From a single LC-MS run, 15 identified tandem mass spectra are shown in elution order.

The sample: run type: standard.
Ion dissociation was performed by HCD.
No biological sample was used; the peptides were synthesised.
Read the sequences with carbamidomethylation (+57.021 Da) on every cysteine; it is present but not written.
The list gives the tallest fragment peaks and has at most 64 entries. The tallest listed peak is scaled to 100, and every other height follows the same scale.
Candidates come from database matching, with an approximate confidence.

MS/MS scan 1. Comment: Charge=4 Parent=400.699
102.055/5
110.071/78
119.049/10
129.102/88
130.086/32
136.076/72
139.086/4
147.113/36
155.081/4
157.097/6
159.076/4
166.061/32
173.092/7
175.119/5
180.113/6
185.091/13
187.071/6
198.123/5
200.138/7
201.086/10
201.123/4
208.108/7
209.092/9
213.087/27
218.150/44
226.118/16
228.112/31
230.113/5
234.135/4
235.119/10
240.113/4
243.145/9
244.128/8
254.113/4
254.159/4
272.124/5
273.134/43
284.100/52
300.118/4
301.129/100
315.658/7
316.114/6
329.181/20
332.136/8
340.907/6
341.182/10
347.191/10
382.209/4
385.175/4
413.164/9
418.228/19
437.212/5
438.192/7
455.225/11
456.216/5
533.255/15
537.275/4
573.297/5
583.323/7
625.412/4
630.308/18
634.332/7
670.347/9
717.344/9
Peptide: YHPDKNKSPDAEAK
Certainty: near certain
Not ruled out: nothing close
Annotation: [(301.13, "b2"), (129.10, "y1-H2O"), (110.07, "Imm-H"), (136.08, "Imm-Y"), (218.15, "y2"), (273.13, "a2"), (147.11, "y1"), (130.09, "y1-NH3"), (213.09, "internal-PD"), (329.18, "y3-H2O"), (418.23, "y4"), (630.31, "y6"), (533.26, "y5"), (185.09, "internal-SP"), (455.23, "internal-PDKN"), (235.12, "internal-HP"), (341.18, "internal-PDK"), (347.19, "y3"), (201.09, "internal-AE"), (717.34, "y7"), (413.16, "internal-PDAE"), (243.15, "internal-KN"), (670.35, "internal-PDKNKS"), (244.13, "internal-DK"), (583.32, "internal-PDKNK"), (315.66, "y6++"), (200.14, "y2-H2O"), (173.09, "internal-AE-CO"), (187.07, "internal-DA"), (157.10, "internal-SP-CO"), (316.11, "internal-DAE"), (102.06, "Imm-E"), (272.12, "internal-AEA"), (254.11, "internal-AEA-H2O"), (300.12, "internal-SPD"), (201.12, "y2-NH3"), (159.08, "internal-DA-CO")]

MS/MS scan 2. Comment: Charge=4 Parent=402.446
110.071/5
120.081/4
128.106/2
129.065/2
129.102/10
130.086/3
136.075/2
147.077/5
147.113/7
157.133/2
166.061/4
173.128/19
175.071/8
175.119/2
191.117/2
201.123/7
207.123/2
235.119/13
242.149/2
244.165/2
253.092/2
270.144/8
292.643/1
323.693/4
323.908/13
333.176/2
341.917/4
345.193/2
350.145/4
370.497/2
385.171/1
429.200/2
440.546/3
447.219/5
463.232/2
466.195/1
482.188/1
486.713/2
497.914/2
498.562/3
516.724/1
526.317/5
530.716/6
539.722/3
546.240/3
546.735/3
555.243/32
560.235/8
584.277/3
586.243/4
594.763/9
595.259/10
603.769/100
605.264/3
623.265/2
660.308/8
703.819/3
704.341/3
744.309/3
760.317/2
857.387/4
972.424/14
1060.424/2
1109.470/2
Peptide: ISSIPHDLCHNGEK
Certainty: near certain
Not ruled out: nothing close
Annotation: [(603.77, "y10++"), (555.24, "y9++"), (173.13, "a2"), (972.42, "y8"), (235.12, "internal-PH"), (595.26, "y10-NH3++"), (129.10, "y1-H2O"), (594.76, "y10-H2O++"), (270.14, "b3-H2O"), (660.31, "y11++"), (175.07, "internal-SS"), (147.11, "y1"), (201.12, "b2"), (110.07, "Imm-H"), (147.08, "internal-SS-CO"), (447.22, "y4"), (857.39, "y7"), (350.15, "internal-PHD"), (584.28, "y5"), (130.09, "y1-NH3"), (440.55, "y11+++"), (498.56, "y13+++"), (744.31, "y6"), (546.24, "y9-H2O++"), (546.74, "y9-NH3++"), (333.18, "y3"), (486.71, "y8++"), (1109.47, "y9"), (463.23, "internal-IPHD"), (207.12, "internal-PH-CO"), (429.20, "y7++"), (760.32, "internal-PHDLCH"), (370.50, "y9+++"), (253.09, "internal-HD"), (292.64, "y5++")]

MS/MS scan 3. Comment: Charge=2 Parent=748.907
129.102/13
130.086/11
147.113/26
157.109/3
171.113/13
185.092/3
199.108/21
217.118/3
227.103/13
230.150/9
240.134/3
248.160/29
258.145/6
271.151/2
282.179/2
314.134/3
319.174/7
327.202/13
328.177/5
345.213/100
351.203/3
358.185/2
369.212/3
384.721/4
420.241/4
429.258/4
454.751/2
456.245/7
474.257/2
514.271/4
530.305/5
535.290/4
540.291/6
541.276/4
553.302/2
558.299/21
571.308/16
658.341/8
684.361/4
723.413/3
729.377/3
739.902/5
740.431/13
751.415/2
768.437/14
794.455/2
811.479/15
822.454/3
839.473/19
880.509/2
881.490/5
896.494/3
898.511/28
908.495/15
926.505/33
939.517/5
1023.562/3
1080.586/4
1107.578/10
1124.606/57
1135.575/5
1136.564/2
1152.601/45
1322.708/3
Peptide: RNSVTPLASPEPTK
Certainty: near certain
Not ruled out: nothing close
Annotation: [(345.21, "y3"), (1124.61, "a11"), (1152.60, "b11"), (926.51, "b9"), (248.16, "y2"), (898.51, "a9"), (147.11, "y1"), (199.11, "internal-TP"), (558.30, "b5"), (839.47, "b8"), (571.31, "y5"), (811.48, "a8"), (908.50, "b9-H2O"), (768.44, "b7"), (129.10, "y1-H2O"), (327.20, "y3-H2O"), (227.10, "internal-PE"), (171.11, "internal-TP-CO"), (130.09, "y1-NH3"), (230.15, "y2-H2O"), (658.34, "y6"), (456.25, "y4-H2O"), (540.29, "b5-H2O"), (1135.58, "b11-NH3"), (739.90, "p-H2O++"), (530.31, "a5"), (939.52, "y9"), (541.28, "b5-NH3"), (384.72, "b7++"), (420.24, "b8++"), (185.09, "internal-SP"), (314.13, "internal-SPE"), (369.21, "internal-PLAS"), (822.45, "b8-NH3"), (1023.56, "b10"), (729.38, "y7"), (751.42, "b7-NH3"), (553.30, "y5-H2O"), (271.15, "b2"), (358.19, "b3"), (474.26, "y4"), (454.75, "b9-H2O++"), (282.18, "internal-PLA")]

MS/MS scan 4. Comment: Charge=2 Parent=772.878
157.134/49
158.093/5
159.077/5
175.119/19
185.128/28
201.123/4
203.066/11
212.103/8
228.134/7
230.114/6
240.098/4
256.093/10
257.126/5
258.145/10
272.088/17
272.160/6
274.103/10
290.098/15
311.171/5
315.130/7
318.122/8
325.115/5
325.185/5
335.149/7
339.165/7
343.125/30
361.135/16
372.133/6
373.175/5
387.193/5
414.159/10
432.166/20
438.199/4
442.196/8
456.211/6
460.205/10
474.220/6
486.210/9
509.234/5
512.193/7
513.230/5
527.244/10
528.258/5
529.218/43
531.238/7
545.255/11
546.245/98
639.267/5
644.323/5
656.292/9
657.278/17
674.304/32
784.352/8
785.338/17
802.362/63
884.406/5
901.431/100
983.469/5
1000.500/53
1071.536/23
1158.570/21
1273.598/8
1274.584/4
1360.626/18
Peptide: ALSDSAVVQQPNCR
Certainty: near certain
Not ruled out: nothing close
Annotation: [(901.43, "y7"), (546.25, "y4"), (802.36, "y6"), (1000.50, "y8"), (157.13, "a2"), (529.22, "y4-NH3"), (674.30, "y5"), (185.13, "b2"), (1071.54, "y9"), (1158.57, "y10"), (432.17, "y3-NH3"), (175.12, "y1"), (1360.63, "y12"), (272.09, "internal-SDS-H2O"), (785.34, "y6-NH3"), (657.28, "y5-NH3"), (361.14, "internal-SDSA"), (290.10, "internal-SDS"), (203.07, "internal-SD"), (545.26, "b6"), (258.15, "internal-SAV"), (274.10, "internal-DSA"), (256.09, "internal-DSA-H2O"), (527.24, "b6-H2O"), (212.10, "internal-PN"), (318.12, "y2-NH3"), (1273.60, "y11"), (228.13, "internal-VQ"), (335.15, "y2"), (272.16, "b3"), (372.13, "internal-PNC"), (474.22, "b5"), (456.21, "b5-H2O"), (373.18, "internal-DSAV"), (644.32, "b7"), (884.41, "y7-NH3"), (159.08, "internal-SA"), (257.13, "internal-QQ"), (983.47, "y8-NH3"), (158.09, "y1-NH3"), (201.12, "internal-LS")]

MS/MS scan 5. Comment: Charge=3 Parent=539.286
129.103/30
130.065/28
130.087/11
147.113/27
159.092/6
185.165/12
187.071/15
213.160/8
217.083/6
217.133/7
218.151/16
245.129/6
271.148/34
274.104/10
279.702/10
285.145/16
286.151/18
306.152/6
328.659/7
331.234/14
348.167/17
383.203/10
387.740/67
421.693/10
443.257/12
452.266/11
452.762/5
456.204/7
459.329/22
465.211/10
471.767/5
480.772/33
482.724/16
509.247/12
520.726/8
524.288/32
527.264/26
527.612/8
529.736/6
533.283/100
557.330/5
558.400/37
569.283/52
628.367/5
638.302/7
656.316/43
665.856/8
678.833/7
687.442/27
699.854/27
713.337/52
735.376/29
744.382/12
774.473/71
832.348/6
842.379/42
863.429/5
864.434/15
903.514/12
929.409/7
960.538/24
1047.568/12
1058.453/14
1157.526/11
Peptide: REPWSGESEVKIAK
Certainty: near certain
Not ruled out: nothing close
Annotation: [(533.28, "p-H2O+++"), (774.47, "y7"), (387.74, "y7++"), (713.34, "b6"), (569.28, "b4"), (656.32, "b5"), (842.38, "b7"), (558.40, "y5"), (480.77, "y9++"), (524.29, "y10++"), (129.10, "y1-H2O"), (735.38, "b13++"), (147.11, "y1"), (687.44, "y6"), (699.85, "b12++"), (960.54, "y9"), (459.33, "y4"), (286.15, "b2"), (348.17, "b6-H2O++"), (285.15, "b4++"), (218.15, "y2"), (187.07, "internal-GE"), (331.23, "y3"), (1058.45, "b9"), (903.51, "y8"), (1047.57, "y10"), (443.26, "y8-H2O++"), (130.09, "y1-NH3"), (452.27, "y8++"), (1157.53, "b10"), (465.21, "b8++"), (279.70, "y5++"), (274.10, "internal-SGE"), (421.69, "b7++"), (383.20, "b3"), (665.86, "y12++"), (520.73, "b9-H2O++"), (638.30, "b5-H2O"), (456.20, "b8-H2O++"), (929.41, "b8"), (328.66, "b5++"), (217.08, "internal-ES"), (159.09, "Imm-W"), (529.74, "b9++"), (471.77, "y9-H2O++")]

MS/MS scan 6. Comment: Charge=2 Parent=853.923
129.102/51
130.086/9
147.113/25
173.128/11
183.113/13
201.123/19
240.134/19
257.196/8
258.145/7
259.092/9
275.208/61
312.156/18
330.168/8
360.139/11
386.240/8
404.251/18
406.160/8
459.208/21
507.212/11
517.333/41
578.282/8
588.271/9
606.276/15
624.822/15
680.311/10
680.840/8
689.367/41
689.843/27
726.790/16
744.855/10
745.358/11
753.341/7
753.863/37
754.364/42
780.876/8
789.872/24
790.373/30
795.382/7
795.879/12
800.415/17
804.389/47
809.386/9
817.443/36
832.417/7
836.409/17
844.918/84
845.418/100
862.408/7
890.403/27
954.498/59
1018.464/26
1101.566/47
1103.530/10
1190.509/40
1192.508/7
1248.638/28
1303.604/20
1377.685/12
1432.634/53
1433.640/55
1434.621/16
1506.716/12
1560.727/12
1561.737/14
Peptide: VTEEFFHQGDIEKK
Certainty: near certain
Not ruled out: nothing close
Annotation: [(845.42, "p-NH3++"), (844.92, "p-H2O++"), (275.21, "y2"), (954.50, "y8"), (1433.64, "b12 13C"), (1432.63, "b12"), (129.10, "y1-H2O"), (804.39, "y13++"), (1101.57, "y9"), (754.36, "y12++ 13C"), (517.33, "y4"), (1190.51, "b10"), (753.86, "y12++"), (817.44, "y7"), (1248.64, "y10"), (890.40, "b7"), (1018.46, "b8"), (147.11, "y1"), (459.21, "b4"), (1303.60, "b11"), (240.13, "internal-EK-H2O"), (201.12, "b2"), (312.16, "b3-H2O"), (404.25, "y3"), (800.42, "y7-NH3"), (624.82, "y10++"), (606.28, "b5"), (1561.74, "b13 13C"), (183.11, "b2-H2O"), (1377.69, "y11"), (795.88, "y13-NH3++"), (1560.73, "b13"), (1506.72, "y12"), (173.13, "a2"), (745.36, "y12-NH3++"), (360.14, "internal-TEE"), (744.86, "y12-H2O++"), (259.09, "internal-EE"), (588.27, "b5-H2O"), (130.09, "y1-NH3"), (386.24, "y3-H2O"), (257.20, "y2-H2O"), (330.17, "b3"), (578.28, "a5"), (406.16, "internal-EEF"), (780.88, "b13++"), (862.41, "a7"), (753.34, "b6"), (795.38, "y13-H2O++"), (258.15, "internal-EK")]

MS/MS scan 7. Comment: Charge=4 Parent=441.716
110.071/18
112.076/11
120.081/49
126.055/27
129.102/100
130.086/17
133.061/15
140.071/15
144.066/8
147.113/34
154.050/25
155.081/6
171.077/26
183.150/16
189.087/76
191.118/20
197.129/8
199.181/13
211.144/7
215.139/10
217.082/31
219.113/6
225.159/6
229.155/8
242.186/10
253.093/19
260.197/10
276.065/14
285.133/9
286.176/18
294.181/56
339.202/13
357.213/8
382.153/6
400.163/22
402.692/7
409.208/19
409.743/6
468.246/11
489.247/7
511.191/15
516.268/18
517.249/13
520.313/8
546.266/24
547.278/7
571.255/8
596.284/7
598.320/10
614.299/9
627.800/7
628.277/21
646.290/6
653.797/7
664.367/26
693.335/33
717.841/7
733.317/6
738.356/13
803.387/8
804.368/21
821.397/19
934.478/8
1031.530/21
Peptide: SELKDCPLQFHDFK
Certainty: near certain
Not ruled out: nothing close
Annotation: [(129.10, "y1-H2O"), (189.09, "a2"), (294.18, "y2"), (120.08, "Imm-F"), (147.11, "y1"), (693.34, "y5"), (217.08, "b2"), (546.27, "y4"), (400.16, "internal-FHD"), (1031.53, "y8"), (804.37, "y6-NH3"), (821.40, "y6"), (409.21, "y3"), (253.09, "internal-HD"), (516.27, "y8++"), (110.07, "Imm-H"), (130.09, "y1-NH3"), (183.15, "internal-PL-CO"), (276.07, "internal-DC"), (738.36, "internal-PLQFHD"), (339.20, "internal-PLQ"), (242.19, "internal-LK"), (285.13, "internal-FH"), (803.39, "y6-H2O"), (357.21, "internal-LKD"), (934.48, "y7"), (596.28, "y9++"), (211.14, "internal-PL"), (717.84, "y11++"), (653.80, "y10++"), (733.32, "b6")]

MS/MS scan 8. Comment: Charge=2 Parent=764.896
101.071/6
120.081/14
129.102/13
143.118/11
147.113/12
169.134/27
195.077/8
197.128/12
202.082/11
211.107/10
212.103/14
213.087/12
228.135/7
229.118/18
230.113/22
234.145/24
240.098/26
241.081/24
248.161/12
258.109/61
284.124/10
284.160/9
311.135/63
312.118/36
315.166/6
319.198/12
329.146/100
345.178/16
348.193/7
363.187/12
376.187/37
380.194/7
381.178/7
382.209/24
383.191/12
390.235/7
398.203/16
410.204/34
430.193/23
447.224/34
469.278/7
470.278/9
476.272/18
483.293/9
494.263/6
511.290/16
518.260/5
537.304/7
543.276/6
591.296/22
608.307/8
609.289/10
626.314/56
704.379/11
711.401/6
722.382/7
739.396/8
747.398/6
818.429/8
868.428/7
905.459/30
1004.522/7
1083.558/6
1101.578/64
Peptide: QEAVPVSNLDIESK
Certainty: near certain
Not ruled out: nothing close
Annotation: [(329.15, "b3"), (1101.58, "y10"), (311.14, "b3-H2O"), (258.11, "b2"), (626.31, "internal-PVSNLD"), (312.12, "b3-NH3"), (410.20, "b4-H2O"), (905.46, "y8"), (169.13, "internal-VP-CO"), (240.10, "b2-H2O"), (241.08, "b2-NH3"), (234.15, "y2"), (430.19, "internal-SNLD"), (230.11, "a2"), (591.30, "y5"), (229.12, "internal-LD"), (476.27, "y4"), (398.20, "internal-PVSN"), (345.18, "y3-H2O"), (511.29, "internal-PVSNL"), (129.10, "y1-H2O"), (197.13, "internal-VP"), (147.11, "y1"), (363.19, "y3"), (202.08, "internal-SN"), (704.38, "y6"), (284.16, "internal-PVS"), (818.43, "y7"), (228.14, "internal-NL"), (1004.52, "y9"), (1083.56, "y10-H2O"), (101.07, "a1"), (315.17, "internal-SNL")]

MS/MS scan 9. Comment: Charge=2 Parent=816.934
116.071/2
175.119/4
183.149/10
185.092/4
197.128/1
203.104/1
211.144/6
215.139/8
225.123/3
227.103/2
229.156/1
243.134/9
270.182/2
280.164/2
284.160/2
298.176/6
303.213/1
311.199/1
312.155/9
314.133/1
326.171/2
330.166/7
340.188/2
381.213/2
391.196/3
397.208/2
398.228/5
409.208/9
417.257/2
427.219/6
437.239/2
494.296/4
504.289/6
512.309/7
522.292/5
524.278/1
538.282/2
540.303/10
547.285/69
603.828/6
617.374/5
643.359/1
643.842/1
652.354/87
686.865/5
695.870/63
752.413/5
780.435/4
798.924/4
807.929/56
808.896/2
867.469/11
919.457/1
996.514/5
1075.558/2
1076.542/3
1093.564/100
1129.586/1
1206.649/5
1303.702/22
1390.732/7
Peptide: ELSPLPESYLSNKR
Certainty: near certain
Not ruled out: nothing close
Annotation: [(1093.56, "y9"), (652.35, "y11++"), (547.29, "y9++"), (695.87, "y12++"), (807.93, "p-H2O++"), (1303.70, "y11"), (867.47, "y7"), (540.30, "b5"), (183.15, "internal-PL-CO"), (243.13, "b2"), (312.16, "b3-H2O"), (409.21, "b4-H2O"), (215.14, "a2"), (1390.73, "y12"), (330.17, "b3"), (512.31, "a5"), (603.83, "y10++"), (211.14, "internal-PL"), (298.18, "internal-LSP"), (504.29, "y4"), (427.22, "b4"), (1206.65, "y10"), (686.87, "y12-H2O++"), (752.41, "y13++"), (522.29, "b5-H2O"), (996.51, "y8"), (617.37, "y5"), (780.44, "y6"), (185.09, "internal-SP"), (175.12, "y1"), (1076.54, "y9-NH3"), (225.12, "b2-H2O"), (280.16, "internal-LSP-H2O"), (227.10, "internal-PE"), (340.19, "internal-LPE"), (437.24, "internal-PLPE"), (538.28, "y9-H2O++"), (1075.56, "y9-H2O"), (417.26, "y3"), (1129.59, "b10"), (314.13, "internal-PES"), (643.84, "y11-NH3++"), (303.21, "y2")]

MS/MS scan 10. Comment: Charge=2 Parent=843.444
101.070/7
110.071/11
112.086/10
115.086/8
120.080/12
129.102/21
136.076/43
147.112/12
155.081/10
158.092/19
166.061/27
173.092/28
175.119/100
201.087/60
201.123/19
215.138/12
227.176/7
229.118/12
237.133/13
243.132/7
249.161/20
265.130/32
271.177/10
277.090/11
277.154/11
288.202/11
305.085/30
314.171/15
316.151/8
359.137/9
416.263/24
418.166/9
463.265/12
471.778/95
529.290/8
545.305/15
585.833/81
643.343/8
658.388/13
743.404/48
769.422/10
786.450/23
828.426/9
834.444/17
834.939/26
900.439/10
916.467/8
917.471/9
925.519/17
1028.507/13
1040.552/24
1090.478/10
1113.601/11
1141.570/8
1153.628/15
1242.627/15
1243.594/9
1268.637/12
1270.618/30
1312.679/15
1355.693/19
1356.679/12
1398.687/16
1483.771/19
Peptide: AEISDLDRQIEQLR
Certainty: near certain
Not ruled out: nothing close
Annotation: [(175.12, "y1"), (471.78, "y7++"), (585.83, "y9++"), (201.09, "b2"), (743.40, "y12++"), (1270.62, "b11"), (173.09, "a2"), (834.94, "p-NH3++"), (416.26, "y3"), (1040.55, "y8-NH3"), (786.45, "y6"), (201.12, "internal-IS"), (158.09, "y1-NH3"), (1355.69, "y11-NH3"), (834.44, "p-H2O++"), (925.52, "y7-NH3"), (1398.69, "b12"), (545.31, "y4"), (1153.63, "y9-NH3"), (314.17, "b3"), (1242.63, "a11"), (1028.51, "b9"), (658.39, "y5"), (229.12, "internal-DL"), (215.14, "internal-EI-CO"), (463.27, "y7-NH3++"), (288.20, "y2"), (271.18, "y2-NH3"), (900.44, "b8"), (769.42, "y6-NH3"), (112.09, "Imm-R-NH3"), (316.15, "internal-ISD"), (643.34, "y10++"), (529.29, "y8++"), (243.13, "internal-EI"), (101.07, "Imm-Q")]

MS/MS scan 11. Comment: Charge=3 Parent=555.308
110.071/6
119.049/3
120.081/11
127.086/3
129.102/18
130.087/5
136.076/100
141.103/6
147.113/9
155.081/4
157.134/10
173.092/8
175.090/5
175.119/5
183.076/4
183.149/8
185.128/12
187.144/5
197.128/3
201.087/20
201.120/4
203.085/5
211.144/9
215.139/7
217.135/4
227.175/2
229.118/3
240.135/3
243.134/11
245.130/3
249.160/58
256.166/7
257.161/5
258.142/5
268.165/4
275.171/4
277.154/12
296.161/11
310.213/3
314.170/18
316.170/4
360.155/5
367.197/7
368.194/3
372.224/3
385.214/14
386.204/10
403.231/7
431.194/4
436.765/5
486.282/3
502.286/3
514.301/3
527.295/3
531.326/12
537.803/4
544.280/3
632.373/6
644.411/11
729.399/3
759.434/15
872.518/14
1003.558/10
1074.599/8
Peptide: YLEALAMLDIKQQK
Certainty: near certain
Not ruled out: nothing close
Annotation: [(136.08, "Imm-Y"), (249.16, "a2"), (201.09, "internal-EA"), (314.17, "internal-LEA"), (129.10, "y1-H2O"), (759.43, "y6"), (872.52, "y7"), (185.13, "internal-AL"), (531.33, "y4"), (277.15, "b2"), (243.13, "internal-LE"), (644.41, "y5"), (296.16, "internal-LEA-H2O"), (157.13, "internal-AL-CO"), (386.20, "y3-NH3"), (1003.56, "y8"), (147.11, "y1"), (173.09, "internal-EA-CO"), (1074.60, "y9"), (256.17, "internal-ALA"), (403.23, "y3"), (215.14, "internal-LE-CO"), (203.09, "internal-AM"), (257.16, "y2-H2O"), (130.09, "y1-NH3"), (175.09, "internal-AM-CO"), (258.14, "y2-NH3"), (436.77, "y7++"), (275.17, "y2"), (431.19, "internal-AMLD"), (217.14, "internal-ML-CO"), (537.80, "y9++"), (316.17, "internal-LAM"), (183.08, "internal-EA-H2O"), (514.30, "y4-NH3"), (502.29, "y8++"), (245.13, "internal-ML"), (229.12, "internal-LD")]

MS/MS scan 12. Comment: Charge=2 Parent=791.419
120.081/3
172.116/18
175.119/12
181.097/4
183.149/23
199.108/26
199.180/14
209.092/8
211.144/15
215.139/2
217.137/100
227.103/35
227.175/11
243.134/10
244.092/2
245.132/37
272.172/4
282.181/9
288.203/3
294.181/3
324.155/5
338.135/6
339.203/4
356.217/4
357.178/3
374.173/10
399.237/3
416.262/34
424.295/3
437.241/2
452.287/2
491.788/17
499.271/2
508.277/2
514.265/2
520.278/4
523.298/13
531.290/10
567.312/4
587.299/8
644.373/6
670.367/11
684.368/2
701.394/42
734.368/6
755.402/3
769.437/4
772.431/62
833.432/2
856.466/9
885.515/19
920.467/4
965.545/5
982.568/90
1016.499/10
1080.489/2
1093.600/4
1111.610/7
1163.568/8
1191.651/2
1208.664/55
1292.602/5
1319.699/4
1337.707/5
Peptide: MLEPEPLAGLDQLR
Certainty: near certain
Not ruled out: nothing close
Annotation: [(217.14, "a2"), (982.57, "y9"), (772.43, "y7"), (1208.66, "y11"), (701.39, "y6"), (245.13, "b2"), (227.10, "internal-EP"), (416.26, "y3"), (199.11, "internal-EP-CO"), (183.15, "internal-PL-CO"), (885.52, "y8"), (491.79, "y9++"), (211.14, "internal-PL"), (175.12, "y1"), (374.17, "b3"), (243.13, "internal-LE"), (531.29, "y4"), (282.18, "internal-PLA"), (209.09, "internal-EP-H2O"), (1111.61, "y10"), (644.37, "y5"), (324.16, "internal-PEP"), (1337.71, "y12"), (965.55, "y9-NH3"), (1093.60, "y10-H2O"), (567.31, "internal-PLAGLD"), (339.20, "internal-PLAG"), (1319.70, "y12-H2O"), (357.18, "internal-LDQ"), (288.20, "y2"), (399.24, "y3-NH3"), (755.40, "y7-NH3"), (437.24, "internal-PEPL"), (215.14, "internal-LE-CO"), (452.29, "internal-PLAGL"), (684.37, "y6-NH3"), (244.09, "internal-DQ"), (508.28, "internal-PEPLA"), (514.27, "y4-NH3")]

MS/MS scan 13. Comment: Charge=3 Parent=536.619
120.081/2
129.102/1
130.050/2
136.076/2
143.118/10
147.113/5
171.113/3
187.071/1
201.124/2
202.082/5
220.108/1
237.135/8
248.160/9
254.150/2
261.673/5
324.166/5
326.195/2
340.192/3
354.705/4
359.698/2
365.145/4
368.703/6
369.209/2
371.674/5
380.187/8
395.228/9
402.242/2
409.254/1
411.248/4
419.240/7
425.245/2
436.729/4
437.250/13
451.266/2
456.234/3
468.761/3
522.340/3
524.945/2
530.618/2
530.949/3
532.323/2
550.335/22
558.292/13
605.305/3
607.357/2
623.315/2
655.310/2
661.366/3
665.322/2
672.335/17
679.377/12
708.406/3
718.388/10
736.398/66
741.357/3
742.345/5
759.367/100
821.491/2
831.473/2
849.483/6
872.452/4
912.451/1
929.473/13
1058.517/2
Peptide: VHSLLEGISNYFTK
Certainty: near certain
Not ruled out: nothing close
Annotation: [(759.37, "y6"), (736.40, "b7"), (550.34, "b5"), (672.34, "y5"), (437.25, "b4"), (558.29, "y4"), (929.47, "y8"), (679.38, "b6"), (143.12, "internal-GI-CO"), (718.39, "b7-H2O"), (395.23, "y3"), (248.16, "y2"), (380.19, "y6++"), (237.14, "b2"), (419.24, "b4-H2O"), (368.70, "b7++"), (849.48, "b8"), (147.11, "y1"), (324.17, "b3"), (202.08, "internal-SN"), (742.35, "y6-NH3"), (371.67, "y6-NH3++"), (365.15, "internal-SNY"), (872.45, "y7"), (436.73, "y7++"), (522.34, "a5"), (171.11, "internal-GI"), (530.95, "p-NH3+++"), (468.76, "b9++"), (741.36, "y6-H2O"), (708.41, "a7"), (456.23, "y8-H2O++"), (340.19, "b6++"), (661.37, "b6-H2O"), (530.62, "p-H2O+++"), (136.08, "Imm-Y"), (655.31, "y5-NH3"), (532.32, "b5-H2O"), (201.12, "internal-SL"), (359.70, "b7-H2O++"), (451.27, "internal-HSLL"), (821.49, "a8"), (831.47, "b8-H2O"), (425.25, "b8++"), (1058.52, "y9"), (120.08, "Imm-F"), (129.10, "y1-H2O"), (912.45, "y8-NH3"), (187.07, "internal-EG"), (409.25, "a4")]

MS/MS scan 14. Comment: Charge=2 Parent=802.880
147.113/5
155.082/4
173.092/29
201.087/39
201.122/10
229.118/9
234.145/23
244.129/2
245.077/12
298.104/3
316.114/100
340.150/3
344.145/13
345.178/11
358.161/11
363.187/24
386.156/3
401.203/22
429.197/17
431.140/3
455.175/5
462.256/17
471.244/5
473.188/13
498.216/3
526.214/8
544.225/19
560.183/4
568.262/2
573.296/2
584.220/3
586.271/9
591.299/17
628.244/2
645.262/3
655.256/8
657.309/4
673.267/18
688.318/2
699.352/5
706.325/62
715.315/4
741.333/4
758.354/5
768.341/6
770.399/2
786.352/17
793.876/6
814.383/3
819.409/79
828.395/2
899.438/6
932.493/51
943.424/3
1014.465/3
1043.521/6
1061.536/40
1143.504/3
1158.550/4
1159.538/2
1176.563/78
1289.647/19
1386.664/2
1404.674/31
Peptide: AEDLDELLDEVESK
Certainty: near certain
Not ruled out: nothing close
Annotation: [(316.11, "b3"), (819.41, "y7"), (1176.56, "y10"), (706.33, "y6"), (932.49, "y8"), (1061.54, "y9"), (201.09, "b2"), (1404.67, "y12"), (173.09, "a2"), (363.19, "y3"), (234.15, "y2"), (401.20, "y7-H2O++"), (544.23, "b5"), (1289.65, "y11"), (673.27, "b6"), (786.35, "b7"), (591.30, "y5"), (462.26, "y4"), (429.20, "b4"), (473.19, "internal-EDLD"), (344.15, "internal-DLD"), (245.08, "internal-ED"), (358.16, "internal-EDL"), (345.18, "y3-H2O"), (201.12, "internal-DL-CO"), (229.12, "internal-DL"), (526.21, "b5-H2O"), (655.26, "b6-H2O"), (899.44, "b8"), (793.88, "p-H2O++"), (768.34, "b7-H2O"), (1043.52, "y9-H2O"), (471.24, "internal-LDEL"), (758.35, "y13-H2O++"), (147.11, "y1"), (1158.55, "y10-H2O"), (1014.47, "b9"), (340.15, "internal-EDL-H2O"), (1143.50, "b10"), (298.10, "b3-H2O"), (1159.54, "y10-NH3"), (688.32, "y6-H2O"), (1386.66, "y12-H2O")]

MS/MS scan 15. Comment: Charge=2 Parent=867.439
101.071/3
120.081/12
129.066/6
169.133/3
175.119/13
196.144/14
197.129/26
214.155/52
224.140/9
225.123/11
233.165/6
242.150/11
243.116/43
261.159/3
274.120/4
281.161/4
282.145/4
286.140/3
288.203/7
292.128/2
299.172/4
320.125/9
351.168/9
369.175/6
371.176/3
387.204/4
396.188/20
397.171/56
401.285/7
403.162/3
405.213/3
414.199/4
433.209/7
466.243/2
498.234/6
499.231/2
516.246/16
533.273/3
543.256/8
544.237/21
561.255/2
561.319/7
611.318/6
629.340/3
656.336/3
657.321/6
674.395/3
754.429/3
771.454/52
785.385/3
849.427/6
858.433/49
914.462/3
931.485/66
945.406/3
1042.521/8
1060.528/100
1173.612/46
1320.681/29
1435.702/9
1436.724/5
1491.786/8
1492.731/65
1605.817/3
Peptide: QIGDFIECPLCLLR
Certainty: near certain
Not ruled out: nothing close
Annotation: [(1060.53, "y8"), (931.49, "y7"), (1492.73, "y12"), (397.17, "b4-NH3"), (771.45, "y6"), (214.16, "a2"), (858.43, "p-H2O++"), (1173.61, "y9"), (1320.68, "y10"), (544.24, "b5-NH3"), (396.19, "b4-H2O"), (175.12, "y1"), (120.08, "Imm-F"), (242.15, "b2"), (225.12, "b2-NH3"), (1435.70, "y11"), (224.14, "b2-H2O"), (320.13, "internal-GDF"), (1042.52, "y8-H2O"), (543.26, "b5-H2O"), (433.21, "internal-IGDF"), (288.20, "y2"), (401.29, "y3"), (561.32, "y4"), (657.32, "b6-NH3"), (233.17, "internal-FI-CO"), (282.15, "b3-NH3"), (414.20, "b4"), (274.12, "internal-LC"), (387.20, "internal-LCL"), (299.17, "b3"), (281.16, "b3-H2O"), (371.18, "internal-CPL"), (656.34, "b6-H2O"), (754.43, "y6-NH3"), (785.39, "b7-H2O"), (674.40, "y5"), (101.07, "a1"), (261.16, "internal-FI"), (286.14, "internal-IGD"), (945.41, "b8-H2O"), (1605.82, "y13"), (914.46, "y7-NH3"), (403.16, "internal-IEC"), (466.24, "y7++")]